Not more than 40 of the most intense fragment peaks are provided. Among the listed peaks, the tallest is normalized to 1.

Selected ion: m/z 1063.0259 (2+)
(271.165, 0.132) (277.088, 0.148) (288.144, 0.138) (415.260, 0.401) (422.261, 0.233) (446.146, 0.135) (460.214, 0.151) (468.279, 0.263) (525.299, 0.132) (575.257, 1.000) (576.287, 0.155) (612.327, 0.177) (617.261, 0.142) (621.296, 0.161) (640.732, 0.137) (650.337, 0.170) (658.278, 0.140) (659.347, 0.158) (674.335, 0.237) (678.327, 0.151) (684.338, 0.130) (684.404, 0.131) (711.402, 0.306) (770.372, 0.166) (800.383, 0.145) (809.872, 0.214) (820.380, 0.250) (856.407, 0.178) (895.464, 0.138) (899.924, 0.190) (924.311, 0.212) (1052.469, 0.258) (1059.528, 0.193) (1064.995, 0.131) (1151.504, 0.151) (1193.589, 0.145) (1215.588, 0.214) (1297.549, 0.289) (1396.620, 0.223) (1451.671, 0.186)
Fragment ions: y4 (575.26) | y5 +V (674.34) | y10 (1297.55) | y11 +V (1396.62) | y14^2+ +GSV (820.38) | b4 (415.26) | b5-H2O (468.28) | b6-H2O (525.30) | b7-H2O (612.33) | b8-H2O (711.40)
Rank 1: TTLVAGSVVM[+15.9949]AFEEVC[+71.0371]PER (90%)
Elemental formula: C91H149N23O31S2 | Calculated monoisotopic mass: 2124.0231 Da | Precursor error: +6.6 ppm | Matched intensity: 40% | Bond coverage: 6 of 18 | From protein: AP-3 complex subunit beta-2 (AP3B2, Q13367) | Precursor neutral mass: 2124.037 Da

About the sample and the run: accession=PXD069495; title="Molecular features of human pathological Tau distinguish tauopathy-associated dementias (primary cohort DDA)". Source organism: Homo sapiens. Digest: trypsin. What were the spectra measured on? timsTOF Pro.